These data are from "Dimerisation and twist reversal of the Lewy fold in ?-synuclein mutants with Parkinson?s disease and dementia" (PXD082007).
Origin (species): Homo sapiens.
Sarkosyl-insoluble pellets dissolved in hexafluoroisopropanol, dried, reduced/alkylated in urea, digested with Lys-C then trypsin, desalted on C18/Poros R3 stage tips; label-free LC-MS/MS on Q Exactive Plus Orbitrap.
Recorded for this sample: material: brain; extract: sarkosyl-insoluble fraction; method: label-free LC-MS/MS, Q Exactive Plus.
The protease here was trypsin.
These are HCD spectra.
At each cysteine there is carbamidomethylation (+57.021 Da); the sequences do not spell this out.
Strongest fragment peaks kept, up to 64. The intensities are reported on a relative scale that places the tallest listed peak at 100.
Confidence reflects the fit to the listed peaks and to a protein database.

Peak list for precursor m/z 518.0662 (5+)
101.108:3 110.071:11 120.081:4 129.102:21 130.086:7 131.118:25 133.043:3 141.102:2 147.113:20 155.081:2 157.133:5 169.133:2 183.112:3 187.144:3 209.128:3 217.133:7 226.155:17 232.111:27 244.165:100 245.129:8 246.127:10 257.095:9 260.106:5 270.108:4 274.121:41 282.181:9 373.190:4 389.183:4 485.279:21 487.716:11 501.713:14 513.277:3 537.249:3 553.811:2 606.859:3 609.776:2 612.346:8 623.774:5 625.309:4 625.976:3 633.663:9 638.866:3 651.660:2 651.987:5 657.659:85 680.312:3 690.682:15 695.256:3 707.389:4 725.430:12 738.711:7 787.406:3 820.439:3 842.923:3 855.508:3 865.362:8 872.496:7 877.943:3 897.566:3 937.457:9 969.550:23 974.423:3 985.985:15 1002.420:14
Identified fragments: y1 +K = 147.113, y2 +P = 244.165, y7 = 855.508, y10 2+ +PFI = 606.859, y19 3+ = 738.711, b2 +LC = 274.121, b3 +V = 373.190, y1-H2O = 129.102, y1-NH3 = 130.086, y2-H2O = 226.155, a2 = 246.127, int(PGD) = 270.108, int(QIRD) = 513.277, int(PGDQCH) = 695.256, imm(K) = 101.108, imm(H) = 110.071, imm(F) = 120.081, imm(C(cam)) = 133.043
Match: LCVPGDQCHGLHPFIVQIRDPK
Certainty: highly likely
Mods: only the fixed ones | Chemical formula: C114H180N34O31S2 | Calculated mass: 2585.2995 Da | Bonds covered: 6 of 21 | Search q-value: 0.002 | Protein match: Peroxisomal acyl-coenzyme A oxidase 3 (ACOX3, O15254) | Taxon: Homo sapiens | Order not shown by the fragments: L1-C2, P4-H12, P13-I15, V16-D20